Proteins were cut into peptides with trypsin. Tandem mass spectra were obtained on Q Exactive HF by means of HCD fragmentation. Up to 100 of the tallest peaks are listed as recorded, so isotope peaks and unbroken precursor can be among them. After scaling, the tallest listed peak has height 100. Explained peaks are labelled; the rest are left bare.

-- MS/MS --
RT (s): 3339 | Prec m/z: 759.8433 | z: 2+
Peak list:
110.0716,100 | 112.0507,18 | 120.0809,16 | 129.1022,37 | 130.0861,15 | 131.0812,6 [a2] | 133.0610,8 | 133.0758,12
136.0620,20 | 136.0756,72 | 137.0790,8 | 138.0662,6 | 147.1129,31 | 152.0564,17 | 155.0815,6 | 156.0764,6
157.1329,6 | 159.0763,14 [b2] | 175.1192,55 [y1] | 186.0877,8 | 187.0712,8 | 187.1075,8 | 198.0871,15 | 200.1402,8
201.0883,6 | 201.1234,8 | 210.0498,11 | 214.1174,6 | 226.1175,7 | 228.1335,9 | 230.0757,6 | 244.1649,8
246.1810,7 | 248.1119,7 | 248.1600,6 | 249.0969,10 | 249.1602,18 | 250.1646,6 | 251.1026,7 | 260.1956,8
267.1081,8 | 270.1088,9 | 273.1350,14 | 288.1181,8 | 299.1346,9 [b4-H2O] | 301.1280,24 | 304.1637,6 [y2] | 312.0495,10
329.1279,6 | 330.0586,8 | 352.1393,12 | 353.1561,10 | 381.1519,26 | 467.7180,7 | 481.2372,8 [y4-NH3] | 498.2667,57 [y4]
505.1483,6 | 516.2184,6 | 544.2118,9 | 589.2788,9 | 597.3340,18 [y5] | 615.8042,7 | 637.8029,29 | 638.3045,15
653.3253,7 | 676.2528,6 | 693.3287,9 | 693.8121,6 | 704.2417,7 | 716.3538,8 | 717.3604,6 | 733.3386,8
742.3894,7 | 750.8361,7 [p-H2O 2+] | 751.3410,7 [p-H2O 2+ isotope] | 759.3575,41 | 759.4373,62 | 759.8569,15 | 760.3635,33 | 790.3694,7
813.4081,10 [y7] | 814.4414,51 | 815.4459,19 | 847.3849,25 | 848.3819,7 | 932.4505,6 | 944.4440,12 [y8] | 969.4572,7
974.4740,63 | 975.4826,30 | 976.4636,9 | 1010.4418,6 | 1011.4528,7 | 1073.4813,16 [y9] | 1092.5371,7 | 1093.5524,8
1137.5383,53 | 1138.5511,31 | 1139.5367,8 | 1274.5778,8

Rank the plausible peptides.
1) SATGEEMTDVPPER 99%

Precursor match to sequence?
theoretical_mz=759.8407; error=+3.5 ppm.

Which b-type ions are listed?
b2.

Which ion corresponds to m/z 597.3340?
m/z 597.3340 = y5; the last 5 residues (VPPER), charge 1+.

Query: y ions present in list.
y1, y2, y4, y5, y7, y8 and y9.